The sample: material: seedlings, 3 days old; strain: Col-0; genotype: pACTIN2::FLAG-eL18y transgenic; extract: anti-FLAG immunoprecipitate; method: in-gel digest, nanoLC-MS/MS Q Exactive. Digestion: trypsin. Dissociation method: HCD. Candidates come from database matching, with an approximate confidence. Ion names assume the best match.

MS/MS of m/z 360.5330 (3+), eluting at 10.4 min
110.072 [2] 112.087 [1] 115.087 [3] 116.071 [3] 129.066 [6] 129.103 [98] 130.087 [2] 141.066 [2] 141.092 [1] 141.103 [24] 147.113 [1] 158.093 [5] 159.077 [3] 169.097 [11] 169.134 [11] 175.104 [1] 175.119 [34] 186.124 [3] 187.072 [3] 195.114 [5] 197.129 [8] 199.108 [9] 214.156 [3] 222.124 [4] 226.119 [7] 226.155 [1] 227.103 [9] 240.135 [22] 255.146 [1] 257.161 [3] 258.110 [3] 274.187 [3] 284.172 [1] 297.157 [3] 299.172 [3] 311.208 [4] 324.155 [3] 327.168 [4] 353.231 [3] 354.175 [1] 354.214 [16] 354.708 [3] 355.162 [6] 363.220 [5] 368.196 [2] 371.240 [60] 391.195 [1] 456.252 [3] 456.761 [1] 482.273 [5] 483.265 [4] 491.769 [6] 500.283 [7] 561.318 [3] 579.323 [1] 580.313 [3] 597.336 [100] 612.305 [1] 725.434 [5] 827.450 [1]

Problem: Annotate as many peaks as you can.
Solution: 175.12 = y1; 274.19 = y2; 371.24 = y3; 186.12 = y3(2+); 500.28 = y4; 597.34 = y5; 299.17 = y5(2+); 725.43 = y6; 363.22 = y6(2+); 456.25 = y8(2+); 491.77 = y9(2+); 169.10 = b2; 226.12 = b3; 355.16 = b4; 580.31 = b6; 158.09 = y1-17; 257.16 = y2-17; 353.23 = y3-18; 354.21 = y3-17; 482.27 = y4-18; 579.32 = y5-18; 354.71 = y6-17(2+); 141.10 = a2; 327.17 = a4; 129.07 = int. AG; 159.08 = int. GE-28; 169.13 = int. PV-28; 187.07 = int. GE; 197.13 = int. PV; 199.11 = int. PE-28; 226.16 = int. KP; 227.10 = int. PE; 258.11 = int. AGE; 324.16 = int. PEP; 112.09 = Imm-R-17

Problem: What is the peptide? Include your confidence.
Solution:
- PAGEKPEPVR (confidence 99%)